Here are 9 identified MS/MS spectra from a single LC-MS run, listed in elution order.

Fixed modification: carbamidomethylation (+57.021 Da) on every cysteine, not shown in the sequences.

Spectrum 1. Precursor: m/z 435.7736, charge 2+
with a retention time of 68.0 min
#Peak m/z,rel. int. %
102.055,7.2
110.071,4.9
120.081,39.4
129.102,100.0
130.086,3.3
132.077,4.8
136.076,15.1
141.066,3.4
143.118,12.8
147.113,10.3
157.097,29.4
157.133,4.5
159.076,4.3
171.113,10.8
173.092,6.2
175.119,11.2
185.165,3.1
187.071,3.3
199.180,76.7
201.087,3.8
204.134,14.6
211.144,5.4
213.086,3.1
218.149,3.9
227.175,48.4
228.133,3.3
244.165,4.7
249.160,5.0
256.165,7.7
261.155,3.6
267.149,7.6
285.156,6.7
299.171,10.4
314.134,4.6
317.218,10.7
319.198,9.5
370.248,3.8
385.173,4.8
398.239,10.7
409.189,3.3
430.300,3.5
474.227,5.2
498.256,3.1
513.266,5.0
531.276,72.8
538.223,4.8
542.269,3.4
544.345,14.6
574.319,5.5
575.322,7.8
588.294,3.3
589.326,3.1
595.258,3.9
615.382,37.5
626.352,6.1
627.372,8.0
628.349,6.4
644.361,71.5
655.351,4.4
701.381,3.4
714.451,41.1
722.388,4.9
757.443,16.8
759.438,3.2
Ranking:
1. GVVANLIGK	99%
Mods: none
Neutral mass: 869.533 Da
Peak labels: a2+ at 129.102 | y1-NH3+ at 130.086 | y1+ at 147.113 | b2+ at 157.097 | y2+ at 204.134 | b3+ at 256.165 | internal-VAN at 285.156 | internal-ANL at 299.171 | y3+ at 317.218 | internal-VANL at 398.239 | y4+ at 430.300 | y5+ at 544.345 | y6+ at 615.382 | y7+ at 714.451

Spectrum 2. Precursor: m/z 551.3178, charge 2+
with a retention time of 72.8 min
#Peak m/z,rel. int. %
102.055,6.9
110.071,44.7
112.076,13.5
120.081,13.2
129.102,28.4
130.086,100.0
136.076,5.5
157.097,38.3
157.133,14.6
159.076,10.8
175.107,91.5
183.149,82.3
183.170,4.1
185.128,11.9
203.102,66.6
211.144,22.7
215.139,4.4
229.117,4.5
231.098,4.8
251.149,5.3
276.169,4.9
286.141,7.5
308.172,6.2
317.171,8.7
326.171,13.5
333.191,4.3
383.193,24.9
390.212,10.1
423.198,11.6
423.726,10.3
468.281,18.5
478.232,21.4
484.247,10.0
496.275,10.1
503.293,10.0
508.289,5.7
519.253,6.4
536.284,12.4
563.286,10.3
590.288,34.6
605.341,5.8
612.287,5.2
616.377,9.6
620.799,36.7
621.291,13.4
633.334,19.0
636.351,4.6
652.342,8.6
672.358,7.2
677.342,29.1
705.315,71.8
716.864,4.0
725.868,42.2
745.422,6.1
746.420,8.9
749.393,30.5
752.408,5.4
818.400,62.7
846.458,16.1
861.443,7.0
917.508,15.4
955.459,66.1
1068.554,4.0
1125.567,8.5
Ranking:
1. ALATELGISAR	90%
Mods: none
Neutral mass: 1100.621 Da
Peak labels: immonium E at 102.055 | a2+ at 157.133 | b2+ at 185.128 | y3+ at 333.191 | y5+ at 503.293 | y6+ at 616.377 | y7+ at 745.422 | y8+ at 846.458 | y9+ at 917.508
Probably co-isolated: TTPIDGIHLDAENTR (3+, m/z 551.61): b2+ at 203.102 | y3+ at 390.212 | y4+ at 519.253 | y5+ at 590.288 | y6+ at 705.315 | y7+ at 818.400 | y8+ at 955.459 | y10+ at 1125.567

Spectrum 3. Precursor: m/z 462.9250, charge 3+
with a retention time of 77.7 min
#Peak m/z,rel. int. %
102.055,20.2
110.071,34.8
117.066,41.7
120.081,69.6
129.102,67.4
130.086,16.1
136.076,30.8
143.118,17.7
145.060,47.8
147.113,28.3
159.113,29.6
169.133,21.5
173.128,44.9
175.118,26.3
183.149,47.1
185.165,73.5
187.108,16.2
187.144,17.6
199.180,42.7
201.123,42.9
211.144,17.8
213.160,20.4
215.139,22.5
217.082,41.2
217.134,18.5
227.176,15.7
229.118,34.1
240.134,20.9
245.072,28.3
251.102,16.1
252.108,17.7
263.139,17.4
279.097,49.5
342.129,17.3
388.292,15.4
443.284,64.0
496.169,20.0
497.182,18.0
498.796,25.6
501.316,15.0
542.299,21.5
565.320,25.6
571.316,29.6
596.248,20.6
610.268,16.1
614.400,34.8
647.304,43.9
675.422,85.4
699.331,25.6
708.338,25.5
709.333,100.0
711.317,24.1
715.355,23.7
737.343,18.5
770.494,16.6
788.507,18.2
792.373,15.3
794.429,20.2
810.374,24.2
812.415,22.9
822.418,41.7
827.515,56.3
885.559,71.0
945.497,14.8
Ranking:
1. GSIDEPIGMVLKK	99%
Mods: none
Neutral mass: 1385.753 Da
Peak labels: immonium E at 102.055 | a2+ at 117.066 | y1-H2O+ at 129.102 | y1-NH3+ at 130.086 | b2+ at 145.060 | y1+ at 147.113 | b3-H2O+ at 240.134 | internal-DEP at 342.129 | y3+ at 388.292 | y8++ at 443.284 | y9-H2O++ at 498.796 | y10++ at 565.320 | y6+ at 675.422 | y7+ at 788.507 | y8+ at 885.559
Probably co-isolated: VGGVLNIVR (2+, m/z 463.79): y1+ at 175.118 | y4+ at 501.316 | y5+ at 614.400 | y7+ at 770.494 | y8+ at 827.515

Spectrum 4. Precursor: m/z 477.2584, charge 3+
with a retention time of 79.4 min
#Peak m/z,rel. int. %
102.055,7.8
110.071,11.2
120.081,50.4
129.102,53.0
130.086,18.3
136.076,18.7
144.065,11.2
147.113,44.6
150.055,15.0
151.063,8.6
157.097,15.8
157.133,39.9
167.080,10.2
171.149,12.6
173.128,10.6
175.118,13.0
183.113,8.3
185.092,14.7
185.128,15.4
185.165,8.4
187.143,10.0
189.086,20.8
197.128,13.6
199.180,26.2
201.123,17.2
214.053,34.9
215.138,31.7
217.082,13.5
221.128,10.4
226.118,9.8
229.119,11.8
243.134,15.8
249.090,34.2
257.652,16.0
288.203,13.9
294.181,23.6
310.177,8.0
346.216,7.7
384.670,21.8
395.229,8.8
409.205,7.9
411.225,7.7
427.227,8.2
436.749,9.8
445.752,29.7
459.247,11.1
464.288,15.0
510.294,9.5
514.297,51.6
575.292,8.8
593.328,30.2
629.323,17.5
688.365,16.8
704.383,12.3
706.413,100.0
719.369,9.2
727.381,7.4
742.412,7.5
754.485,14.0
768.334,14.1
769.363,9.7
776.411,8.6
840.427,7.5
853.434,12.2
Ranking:
1. DTVTDKFIVTYK	90%
Mods: none
Neutral mass: 1428.753 Da
Peak labels: immonium F at 120.081 | y1-H2O+ at 129.102 | y1-NH3+ at 130.086 | immonium Y at 136.076 | y1+ at 147.113 | a2+ at 189.086 | b2+ at 217.082 | y2+ at 310.177 | y3+ at 411.225 | y4+ at 510.294

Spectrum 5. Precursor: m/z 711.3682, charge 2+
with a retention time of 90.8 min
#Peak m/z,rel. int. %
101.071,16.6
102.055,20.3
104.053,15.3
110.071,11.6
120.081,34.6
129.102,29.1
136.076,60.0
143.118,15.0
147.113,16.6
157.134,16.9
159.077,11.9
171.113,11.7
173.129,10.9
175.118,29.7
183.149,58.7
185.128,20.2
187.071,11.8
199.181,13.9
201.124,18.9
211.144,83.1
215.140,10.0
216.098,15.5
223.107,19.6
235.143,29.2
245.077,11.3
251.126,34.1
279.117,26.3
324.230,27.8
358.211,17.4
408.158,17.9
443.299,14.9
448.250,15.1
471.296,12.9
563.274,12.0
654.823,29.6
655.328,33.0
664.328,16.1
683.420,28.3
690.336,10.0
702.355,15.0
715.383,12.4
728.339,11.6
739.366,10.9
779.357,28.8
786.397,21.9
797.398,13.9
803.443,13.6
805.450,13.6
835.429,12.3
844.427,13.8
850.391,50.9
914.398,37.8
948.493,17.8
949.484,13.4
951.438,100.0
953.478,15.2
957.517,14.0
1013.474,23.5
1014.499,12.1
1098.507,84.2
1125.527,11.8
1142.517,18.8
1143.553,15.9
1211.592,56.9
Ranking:
1. LPLFTADTDSVSR	99%
Mods: none
Neutral mass: 1420.722 Da
Peak labels: immonium F at 120.081 | internal-AD-CO at 159.077 | y1+ at 175.118 | a2+ at 183.149 | internal-AD at 187.071 | b2+ at 211.144 | b3+ at 324.230 | internal-PLF at 358.211 | a4+ at 443.299 | y4+ at 448.250 | b4+ at 471.296 | y5+ at 563.274 | y12++ at 654.823 | y12++ M+1 at 655.328 | y6+ at 664.328 | p-H2O++ at 702.355 | y7+ at 779.357 | y8+ at 850.391 | y9+ at 951.438 | y10+ at 1098.507 | y11+ at 1211.592

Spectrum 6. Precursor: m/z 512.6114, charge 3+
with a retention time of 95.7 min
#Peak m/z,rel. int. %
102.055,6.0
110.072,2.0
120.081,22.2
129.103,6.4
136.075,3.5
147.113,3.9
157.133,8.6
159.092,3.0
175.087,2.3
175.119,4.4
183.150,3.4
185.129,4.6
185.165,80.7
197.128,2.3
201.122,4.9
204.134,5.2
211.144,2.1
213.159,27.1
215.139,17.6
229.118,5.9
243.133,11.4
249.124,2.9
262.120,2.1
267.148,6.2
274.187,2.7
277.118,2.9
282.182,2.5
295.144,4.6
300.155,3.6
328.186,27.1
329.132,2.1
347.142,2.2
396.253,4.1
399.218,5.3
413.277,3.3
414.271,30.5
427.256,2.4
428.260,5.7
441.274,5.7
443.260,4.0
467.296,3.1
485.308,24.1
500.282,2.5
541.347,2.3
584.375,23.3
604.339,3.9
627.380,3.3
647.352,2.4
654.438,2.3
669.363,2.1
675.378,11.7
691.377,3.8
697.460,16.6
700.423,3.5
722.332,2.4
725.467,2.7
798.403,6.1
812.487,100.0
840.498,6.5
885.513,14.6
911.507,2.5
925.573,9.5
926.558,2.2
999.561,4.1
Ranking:
1. LEFFNPIASVKDR	99%
Mods: none
Neutral mass: 1534.812 Da
Peak labels: immonium E at 102.055 | immonium F at 120.081 | y1+ at 175.119 | a2+ at 215.139 | b2+ at 243.133 | y8++ at 443.260 | y9++ at 500.282 | y5+ at 604.339 | y11++ at 647.352 | y6+ at 675.378 | y8+ at 885.513 | y9+ at 999.561
Probably co-isolated: VIDLVAPLGK (2+, m/z 512.82): y1+ at 147.113 | y2+ at 204.134 | b2+ at 213.159 | b3+ at 328.186 | y4+ at 414.271 | b4+ at 441.274 | y5+ at 485.308 | y6+ at 584.375 | y7+ at 697.460 | y8+ at 812.487 | y9+ at 925.573

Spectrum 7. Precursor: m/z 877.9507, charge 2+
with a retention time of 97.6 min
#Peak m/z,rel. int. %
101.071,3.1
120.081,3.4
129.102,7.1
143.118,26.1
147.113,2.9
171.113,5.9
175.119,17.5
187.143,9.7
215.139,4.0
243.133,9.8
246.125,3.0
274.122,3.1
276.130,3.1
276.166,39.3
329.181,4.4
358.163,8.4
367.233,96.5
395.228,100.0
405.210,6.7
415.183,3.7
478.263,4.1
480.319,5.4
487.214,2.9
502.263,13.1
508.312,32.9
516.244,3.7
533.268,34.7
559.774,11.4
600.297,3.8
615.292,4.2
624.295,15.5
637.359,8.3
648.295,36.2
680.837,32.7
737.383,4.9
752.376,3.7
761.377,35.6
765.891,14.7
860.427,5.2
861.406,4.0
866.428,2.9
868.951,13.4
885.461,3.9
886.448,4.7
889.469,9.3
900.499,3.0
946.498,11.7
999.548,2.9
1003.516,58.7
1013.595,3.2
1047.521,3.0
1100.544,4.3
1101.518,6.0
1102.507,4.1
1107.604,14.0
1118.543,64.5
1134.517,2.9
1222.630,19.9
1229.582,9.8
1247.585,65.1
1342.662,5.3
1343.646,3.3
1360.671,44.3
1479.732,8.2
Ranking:
1. [Gln->pyro-Glu]-QIGILEDGGKIDQETR	99%
Mods: cyclisation to pyroglutamate on the N-terminus
Neutral mass: 1753.887 Da
Peak labels: immonium Q at 101.071 | internal-IG-CO at 143.118 | internal-IG at 171.113 | y1+ at 175.119 | internal-LE-CO at 215.139 | internal-LE at 243.133 | y2+ at 276.166 | internal-LED at 358.163 | a4+ at 367.233 | b4+ at 395.228 | y3+ at 405.210 | internal-LEDG at 415.183 | a5+ at 480.319 | y9++ at 502.263 | b5+ at 508.312 | y4-NH3+ at 516.244 | y4+ at 533.268 | y10++ at 559.774 | y11-H2O++ at 615.292 | y11++ at 624.295 | b6+ at 637.359 | y5+ at 648.295 | y12++ at 680.837 | y13++ at 737.383 | b7+ at 752.376 | y6+ at 761.377 | y14++ at 765.891 | b9+ at 866.428 | p-H2O++ at 868.951 | y7+ at 889.469 | y8+ at 946.498 | y9+ at 1003.516 | y10-NH3+ at 1101.518 | b11+ at 1107.604 | y10+ at 1118.543 | b12+ at 1222.630 | y11-H2O+ at 1229.582 | y11+ at 1247.585 | y12-H2O+ at 1342.662 | y12-NH3+ at 1343.646 | y12+ at 1360.671 | b14+ at 1479.732

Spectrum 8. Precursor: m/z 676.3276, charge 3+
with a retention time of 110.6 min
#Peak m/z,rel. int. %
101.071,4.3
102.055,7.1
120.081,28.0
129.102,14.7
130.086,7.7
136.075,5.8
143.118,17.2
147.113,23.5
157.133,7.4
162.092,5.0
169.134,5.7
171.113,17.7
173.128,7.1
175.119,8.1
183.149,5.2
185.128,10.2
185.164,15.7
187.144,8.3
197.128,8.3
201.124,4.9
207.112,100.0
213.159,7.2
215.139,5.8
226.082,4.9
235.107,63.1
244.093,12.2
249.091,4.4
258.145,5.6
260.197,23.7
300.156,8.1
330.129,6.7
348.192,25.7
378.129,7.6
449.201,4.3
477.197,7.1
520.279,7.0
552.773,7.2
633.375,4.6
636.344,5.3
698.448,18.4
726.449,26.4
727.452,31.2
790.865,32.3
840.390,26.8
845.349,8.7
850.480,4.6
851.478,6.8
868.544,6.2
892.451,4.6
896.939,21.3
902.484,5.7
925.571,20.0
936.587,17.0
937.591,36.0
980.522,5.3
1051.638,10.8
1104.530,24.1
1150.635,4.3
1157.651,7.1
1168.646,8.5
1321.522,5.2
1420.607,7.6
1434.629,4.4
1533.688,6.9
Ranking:
1. SFLVDDFVPDRTDMEIK	99%
Mods: none
Neutral mass: 2025.961 Da
Peak labels: immonium E at 102.055 | immonium F at 120.081 | y1-H2O+ at 129.102 | y1-NH3+ at 130.086 | y1+ at 147.113 | internal-VP-CO at 169.134 | internal-LV-CO at 185.164 | internal-VP at 197.128 | a2+ at 207.112 | internal-LV at 213.159 | b2+ at 235.107 | y2+ at 260.197 | internal-VDD at 330.129 | b3+ at 348.192 | internal-DDF at 378.129 | internal-VDDF at 477.197 | y4+ at 520.279 | y9++ at 552.773 | y13++ at 790.865 | y7+ at 892.451 | y15++ at 896.939 | y9+ at 1104.530
Probably co-isolated: IADQGGLPLLDLK (2+, m/z 676.89): b2+ at 185.128 | b3+ at 300.156 | y6+ at 698.448 | y8+ at 868.544 | y9+ at 925.571

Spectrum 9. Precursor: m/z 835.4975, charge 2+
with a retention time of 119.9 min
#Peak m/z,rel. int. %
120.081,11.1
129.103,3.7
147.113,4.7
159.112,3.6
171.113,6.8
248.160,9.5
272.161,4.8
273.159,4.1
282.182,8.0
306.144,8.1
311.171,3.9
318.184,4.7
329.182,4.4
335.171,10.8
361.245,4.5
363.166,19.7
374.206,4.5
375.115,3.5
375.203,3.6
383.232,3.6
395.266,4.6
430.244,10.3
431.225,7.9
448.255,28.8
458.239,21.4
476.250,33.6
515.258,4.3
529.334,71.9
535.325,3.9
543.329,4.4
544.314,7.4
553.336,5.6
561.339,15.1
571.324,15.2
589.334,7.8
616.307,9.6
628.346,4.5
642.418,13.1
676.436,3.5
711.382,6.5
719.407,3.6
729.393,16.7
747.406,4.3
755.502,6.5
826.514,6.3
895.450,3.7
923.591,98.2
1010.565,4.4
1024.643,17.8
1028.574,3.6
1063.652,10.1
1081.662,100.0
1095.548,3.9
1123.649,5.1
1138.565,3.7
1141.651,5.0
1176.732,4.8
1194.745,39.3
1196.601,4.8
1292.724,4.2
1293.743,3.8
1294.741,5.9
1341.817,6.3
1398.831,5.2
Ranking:
1. IGTGFIGTPALLPALTK	99%
Mods: none
Neutral mass: 1668.980 Da
Peak labels: immonium F at 120.081 | y1-H2O+ at 129.103 | y1+ at 147.113 | b2+ at 171.113 | y2+ at 248.160 | b3+ at 272.161 | internal-PAL at 282.182 | internal-TGF at 306.144 | b4-H2O+ at 311.171 | b4+ at 329.182 | y3+ at 361.245 | internal-GTGF at 363.166 | internal-GFIG at 375.203 | internal-PALL at 395.266 | a5+ at 448.255 | b5-H2O+ at 458.239 | b5+ at 476.250 | y5+ at 529.334 | a6+ at 561.339 | b6-H2O+ at 571.324 | b6+ at 589.334 | b7-H2O+ at 628.346 | y6+ at 642.418 | a8+ at 719.407 | b8-H2O+ at 729.393 | b8+ at 747.406 | y7+ at 755.502 | y9+ at 923.591 | b11-H2O+ at 1010.565 | y10+ at 1024.643 | b11+ at 1028.574 | y11-H2O+ at 1063.652 | y11+ at 1081.662 | b12-H2O+ at 1123.649 | b12+ at 1141.651 | y12-H2O+ at 1176.732 | y12+ at 1194.745 | y13+ at 1341.817 | y14+ at 1398.831

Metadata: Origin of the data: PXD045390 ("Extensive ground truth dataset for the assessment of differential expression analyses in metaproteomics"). Enzyme: trypsin. Note that the data were acquired on Orbitrap Exploris 480 with HCD fragmentation.